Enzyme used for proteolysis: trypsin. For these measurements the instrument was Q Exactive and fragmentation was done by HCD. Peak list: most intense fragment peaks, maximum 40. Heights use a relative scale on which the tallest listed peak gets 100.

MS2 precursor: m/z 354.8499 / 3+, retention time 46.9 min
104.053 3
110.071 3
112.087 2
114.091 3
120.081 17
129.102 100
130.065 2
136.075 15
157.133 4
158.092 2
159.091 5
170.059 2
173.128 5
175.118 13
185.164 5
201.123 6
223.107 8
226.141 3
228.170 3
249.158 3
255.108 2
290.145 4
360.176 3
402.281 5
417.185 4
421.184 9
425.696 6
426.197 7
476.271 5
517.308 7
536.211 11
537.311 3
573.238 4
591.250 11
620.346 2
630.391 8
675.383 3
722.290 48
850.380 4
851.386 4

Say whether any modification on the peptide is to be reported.
Negative.

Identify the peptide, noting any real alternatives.
IVKWDRDM
Assignment confidence: secure

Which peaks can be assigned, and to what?
y5+: 722.290
y4+: 536.211
y3+: 421.184
y6++: 425.696
immonium W: 159.091
a2+: 185.164
y6-NH3++: 417.185
y6+ 13C: 851.386
WDRD internal: 573.238
y6+: 850.380
immonium M: 104.053
immonium R-NH3: 112.087